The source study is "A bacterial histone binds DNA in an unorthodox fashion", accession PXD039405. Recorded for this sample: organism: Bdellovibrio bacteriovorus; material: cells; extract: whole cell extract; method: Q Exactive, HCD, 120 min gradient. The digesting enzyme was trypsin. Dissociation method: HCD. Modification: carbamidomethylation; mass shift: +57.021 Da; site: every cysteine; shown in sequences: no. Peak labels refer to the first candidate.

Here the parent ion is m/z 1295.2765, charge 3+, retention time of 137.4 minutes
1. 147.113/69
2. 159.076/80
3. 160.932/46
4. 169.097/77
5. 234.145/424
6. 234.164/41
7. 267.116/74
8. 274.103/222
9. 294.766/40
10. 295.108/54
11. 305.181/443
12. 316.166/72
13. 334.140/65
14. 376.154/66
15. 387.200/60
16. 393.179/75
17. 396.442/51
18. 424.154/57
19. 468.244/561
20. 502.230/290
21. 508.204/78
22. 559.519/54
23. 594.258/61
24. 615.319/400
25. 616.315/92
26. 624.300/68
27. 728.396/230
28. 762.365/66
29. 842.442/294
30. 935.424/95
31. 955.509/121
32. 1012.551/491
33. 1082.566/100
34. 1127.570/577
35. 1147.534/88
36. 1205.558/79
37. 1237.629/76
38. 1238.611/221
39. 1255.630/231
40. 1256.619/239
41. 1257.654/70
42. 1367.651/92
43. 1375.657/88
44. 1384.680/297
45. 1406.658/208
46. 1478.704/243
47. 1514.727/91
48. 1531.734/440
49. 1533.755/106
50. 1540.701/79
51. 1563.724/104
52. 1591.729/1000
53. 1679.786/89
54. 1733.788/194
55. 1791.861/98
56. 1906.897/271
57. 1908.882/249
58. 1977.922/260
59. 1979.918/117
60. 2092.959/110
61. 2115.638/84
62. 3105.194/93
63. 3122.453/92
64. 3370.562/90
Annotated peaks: 147.11: y1 +K; 234.15: y2 +S; 305.18: y3 +A; 468.24: y4 +Y; 615.32: y5 +F; 728.40: y6 +L; 842.44: y7 +N; 955.51: y8 +L; 1012.55: y9 +G; 1127.57: y10 +N(deam); 1255.63: y11 +Q; 1384.68: y12 +E; 1531.73: y13 +F; 1791.86: y15 +LM(ox); 159.08: b2 +SA; 274.10: b3 +D; 508.20: b5 +FS; 935.42: b9; 1406.66: b13; 1591.73: b15 +AN; 1906.90: b18 +PAF; 1977.92: b19 +A; 2092.96: b20 +D; 1237.63: y11-18; 1238.61: y11-17; 1367.65: y12-17; 1514.73: y13-17; 1679.79: y30-18^2+; 169.10: internal PA; 267.12: internal M(ox)F-28; 295.11: internal M(ox)F; 316.17: internal PAF; 334.14: internal ADF; 376.15: internal DLM(ox); 387.20: internal PAFA; 424.15: internal M(ox)FE; 502.23: internal PAFAD
Likeliest peptide: SADFSEAVQTVRDANPAFADLM(ox)FEQN(deam)GLNLFYASK (prob. 99%)
Mods: oxidation on M22 and deamidation on N26
Molecular formula: C172H255N43O58S
Theoretical neutral mass: 3882.8047 Da
Intensity explained: 76%
Bond coverage: 22 of 34
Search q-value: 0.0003
Source protein: Major outer membrane protein (Bd0427, Q6MQN4)
Measured neutral mass: 3882.808 Da